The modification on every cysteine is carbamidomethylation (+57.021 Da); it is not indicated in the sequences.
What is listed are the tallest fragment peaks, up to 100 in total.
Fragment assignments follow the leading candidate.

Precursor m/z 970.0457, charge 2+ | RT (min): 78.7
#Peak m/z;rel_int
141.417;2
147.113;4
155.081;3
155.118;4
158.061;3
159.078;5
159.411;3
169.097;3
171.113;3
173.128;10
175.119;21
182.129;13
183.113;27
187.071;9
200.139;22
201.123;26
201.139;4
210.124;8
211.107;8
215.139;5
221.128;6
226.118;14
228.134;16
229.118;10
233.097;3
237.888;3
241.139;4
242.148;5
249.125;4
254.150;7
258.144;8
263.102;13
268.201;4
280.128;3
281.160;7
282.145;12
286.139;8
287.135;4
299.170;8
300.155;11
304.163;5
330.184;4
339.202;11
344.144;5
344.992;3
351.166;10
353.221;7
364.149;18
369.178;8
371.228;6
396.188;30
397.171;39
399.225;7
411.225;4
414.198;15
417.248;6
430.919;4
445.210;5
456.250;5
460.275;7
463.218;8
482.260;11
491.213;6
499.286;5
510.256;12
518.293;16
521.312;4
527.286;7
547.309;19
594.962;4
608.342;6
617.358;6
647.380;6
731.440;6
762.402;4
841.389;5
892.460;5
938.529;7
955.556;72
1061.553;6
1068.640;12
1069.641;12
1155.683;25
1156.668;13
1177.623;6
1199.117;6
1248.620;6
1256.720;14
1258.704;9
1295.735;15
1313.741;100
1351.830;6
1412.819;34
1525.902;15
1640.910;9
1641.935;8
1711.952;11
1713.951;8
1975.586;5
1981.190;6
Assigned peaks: y1+ +R (175.12); y2+ +E (304.16); y3+ +L (417.25); y4+ +T (518.29); y5+ +V (617.36); y8+ +PQL (955.56); y9+ +L (1068.64); y10+ +S (1155.68); y11+ +T (1256.72); y12+ +G (1313.74); y13+ +V (1412.82); y14+ +L (1525.90); y15+ +D (1640.91); y16+ +A (1711.95); b2+ +QV (228.13); b3+ +A (299.17); b4+ +D (414.20); b5+ +L (527.29); y2-NH3+ (287.14); y8-NH3+ (938.53); y12-H2O+ (1295.74); b2-H2O+ (210.12); b2-NH3+ (211.11); b3-H2O+ (281.16); b3-NH3+ (282.15); b4-H2O+ (396.19); b4-NH3+ (397.17); b5-NH3+ (510.26); b6-H2O+ (608.34); a2+ (200.14); a5+ (499.29); int GT (159.08); int VA (171.11); int SL-CO (173.13); int SL-H2O (183.11); int AD (187.07); int SL (201.12); int TL (215.14); int PQ (226.12); int DL (229.12); int QL (242.15); int VGT (258.14); int VAD (286.14); int ADL (300.16); int LPQ (339.20); int LVGT (371.23); int VADL (399.23); y9+ iso1 (1069.64)
Best candidate: QVADLVGTSLPQLVTLER
Confidence in the match: confident, 99%
Next best: -
PTMs: none
Theoretical neutral mass: 1938.0786 Da
Mass error: -0.9 ppm
Backbone bonds with an ion: 14 of 17
Protein: Developmental regulator flbA (MMYC01_208962, A0A175VRL4)
Protein's organism: Madurella mycetomatis
Measured neutral mass: 1938.077 Da

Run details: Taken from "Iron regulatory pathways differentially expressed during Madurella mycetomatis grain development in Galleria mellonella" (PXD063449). The sample derives from Madurella mycetomatis. The sample: strain: MM55; material: mycelia; treatment: iron limitation; time: 7 days; medium: iron-deplete yeast nitrogen base with glucose and glutamine, pH 6.5; extract: SDS lysate, FASP tryptic digest. The peptides come from proteins digested with trypsin. Instrument: Q Exactive (fragmentation by HCD).